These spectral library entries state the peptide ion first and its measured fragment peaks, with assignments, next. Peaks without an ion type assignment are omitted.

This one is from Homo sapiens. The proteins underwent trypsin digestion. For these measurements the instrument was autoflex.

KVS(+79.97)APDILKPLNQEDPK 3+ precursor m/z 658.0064
244.166 29 y2
487.179 10 internal NQED
625.347 49 p-H3PO4³⁺
647.881 5 y11²⁺
652.007 5 p-H2O³⁺
652.335 23 p-NH3³⁺
693.392 10 b7-H3PO4
730.333 5 y6
753.905 19 y13²⁺
789.419 6 y14²⁺
791.372 19 b7
806.476 17 b8-H3PO4
815.940 19 b15-H3PO4²⁺
816.441 37 b15-H3PO4²⁺ M+1
864.932 100 b15²⁺
876.458 5 a8
904.456 33 b8
940.472 55 y8
1032.546 15 b9
Confidence: confident, 99%

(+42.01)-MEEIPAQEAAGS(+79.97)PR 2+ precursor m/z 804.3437
241.080 3 internal EE-H2O
259.091 35 internal EE
272.171 14 y2
303.100 34 b2
341.193 3 y3-H3PO4
404.150 2 a3
414.131 3 b3-H2O
426.201 4 internal PAQE
432.143 47 b3
439.174 3 y3
483.242 12 y10-H3PO4²⁺
496.193 3 y4
497.235 3 internal PAQEA
532.236 2 y10²⁺
540.284 11 y6-H3PO4
567.228 6 y5
579.763 2 y11-H2O²⁺
638.271 11 y6
669.329 11 y7-H3PO4
797.390 10 y8-H3PO4
868.419 11 y9-H3PO4
878.344 5 y8-NH3
895.367 4 y8
965.478 100 y10-H3PO4
966.402 7 y9
1045.436 4 y10-H2O
1063.457 73 y10
Confidence: confident, 99%